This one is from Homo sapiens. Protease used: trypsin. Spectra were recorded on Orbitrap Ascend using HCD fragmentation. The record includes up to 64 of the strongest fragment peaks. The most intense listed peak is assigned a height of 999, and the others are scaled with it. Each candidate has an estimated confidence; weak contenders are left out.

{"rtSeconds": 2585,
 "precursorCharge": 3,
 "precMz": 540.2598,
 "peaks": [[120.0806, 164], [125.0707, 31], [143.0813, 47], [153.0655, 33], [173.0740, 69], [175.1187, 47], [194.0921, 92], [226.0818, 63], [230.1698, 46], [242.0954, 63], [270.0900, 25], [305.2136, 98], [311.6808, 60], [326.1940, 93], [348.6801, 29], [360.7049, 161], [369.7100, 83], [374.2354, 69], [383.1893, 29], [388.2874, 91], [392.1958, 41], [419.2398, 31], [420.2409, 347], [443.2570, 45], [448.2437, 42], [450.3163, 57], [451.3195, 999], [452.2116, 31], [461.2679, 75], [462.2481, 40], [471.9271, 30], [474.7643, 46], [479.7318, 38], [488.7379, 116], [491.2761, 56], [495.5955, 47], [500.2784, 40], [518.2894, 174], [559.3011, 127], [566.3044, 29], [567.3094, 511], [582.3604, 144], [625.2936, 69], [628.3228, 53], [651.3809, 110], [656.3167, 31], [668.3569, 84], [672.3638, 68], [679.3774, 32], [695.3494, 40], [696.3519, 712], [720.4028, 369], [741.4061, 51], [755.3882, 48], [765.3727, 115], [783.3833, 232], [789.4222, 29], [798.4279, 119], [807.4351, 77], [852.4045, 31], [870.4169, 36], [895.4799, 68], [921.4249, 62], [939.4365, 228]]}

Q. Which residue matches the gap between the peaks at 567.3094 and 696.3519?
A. Taking the difference yields 129.0425, in agreement with glutamate (E), residue mass 129.0426.

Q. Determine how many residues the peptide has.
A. Number of residues: 8.

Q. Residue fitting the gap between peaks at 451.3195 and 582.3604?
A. A difference of 131.0409 is observed; it matches methionine (M), residue mass 131.0405.

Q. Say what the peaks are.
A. 451.3195 y1, 582.3604 y2, 420.2409 b1, 567.3094 b2, 696.3519 b3, 783.3833 b4, 870.4169 b5, 651.3809 y3-H3PO4, 326.1940 y3-H3PO4++, 369.7100 y4-H3PO4++, 765.3727 b4-H2O, 852.4045 b5-H2O, 939.4365 b6-H3PO4, 668.3569 a3, 755.3882 a4, 120.0806 imm. F, 305.2136 intact tag

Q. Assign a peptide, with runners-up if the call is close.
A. [TMTpro]-DFESSS[Phospho]MK[TMTpro] (confidence 0.99)

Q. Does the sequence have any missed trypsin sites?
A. Zero.

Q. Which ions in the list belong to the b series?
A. b1, b2, b3, b4 and b5.

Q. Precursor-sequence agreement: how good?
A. Expected m/z 540.2608; deviation -1.9 ppm.

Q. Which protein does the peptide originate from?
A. E3 ubiquitin-protein ligase RBBP6 (RBBP6, Q7Z6E9), residues 1159 to 1166.